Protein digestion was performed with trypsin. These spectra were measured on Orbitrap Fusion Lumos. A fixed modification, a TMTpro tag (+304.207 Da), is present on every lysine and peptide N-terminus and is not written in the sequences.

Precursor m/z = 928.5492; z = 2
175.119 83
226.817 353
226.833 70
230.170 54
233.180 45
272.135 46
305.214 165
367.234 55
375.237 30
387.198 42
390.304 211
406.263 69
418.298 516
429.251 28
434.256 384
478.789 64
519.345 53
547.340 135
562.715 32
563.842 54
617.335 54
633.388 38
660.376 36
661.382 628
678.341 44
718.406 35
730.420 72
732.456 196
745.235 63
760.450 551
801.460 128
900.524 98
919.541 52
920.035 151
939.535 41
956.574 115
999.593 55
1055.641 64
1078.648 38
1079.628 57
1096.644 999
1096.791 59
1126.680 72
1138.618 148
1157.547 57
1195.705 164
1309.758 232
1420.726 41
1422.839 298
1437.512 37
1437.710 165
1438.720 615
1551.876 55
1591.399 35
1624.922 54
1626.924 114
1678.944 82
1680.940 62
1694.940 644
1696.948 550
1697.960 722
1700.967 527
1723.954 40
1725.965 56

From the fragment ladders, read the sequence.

Precursor m/z 928.5492, charge 2+, neutral mass 1855.084 Da.

The y ladder begins at 19.018 (water plus a proton) and is read from the C-terminus:
y1 175.119: +156.101 = R
y ion 617.335: +442.216 = residues left unassigned
y ion 730.420: +113.085 = L/I
y ion 801.460: +71.040 = A
y ion 900.524: +99.064 = V
y ion 999.593: +99.069 = V
y ion 1096.644: +97.051 = P
y ion 1195.705: +99.061 = V
y ion 1309.758: +114.053 = N
y ion 1422.839: +113.081 = L/I
Intact peptide (MH+) less the final y ion: 433.25 = E with the terminal +304.21

The b-ion series, read from the N-terminus, with a start of 1.007 (one proton):
b1 434.256: +433.249 = E with the terminal +304.21
b2 547.340: +113.084 = L/I
b3 661.382: +114.042 = N
b4 760.450: +99.068 = V
b6 956.574: +196.124 = a gap, perhaps P + V
b7 1055.641: +99.067 = V
b8 1126.680: +71.039 = A

That gives ELNVPVVAL<442.216>R; these steps do not settle the rest. Any L could be I.

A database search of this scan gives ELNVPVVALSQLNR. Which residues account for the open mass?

442.216: SQLN, 442.218 by calculation
Peptide mass: 1855.085 Da (calculated).

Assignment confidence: confident, 99%
Assignments: y1 at 175.119 | y2-NH3 at 272.135 | cleaved tag at 305.214 | internal PVVA at 367.234 | a1 at 406.263 | b1 at 434.256 | a2 at 519.345 | b2 at 547.340 | y5 at 617.335 | a3 at 633.388 | b3 at 661.382 | y6 at 730.420 | a4 at 732.456 | b4 at 760.450 | y7 at 801.460 | y8 at 900.524 | precursor-H2O++ at 919.541 | precursor-NH3++ at 920.035 | b6 at 956.574 | y9 at 999.593 | b7 at 1055.641 | y10-NH3 at 1079.628 | y10 at 1096.644 | b8 at 1126.680 | y11 at 1195.705 | y12 at 1309.758 | y13 at 1422.839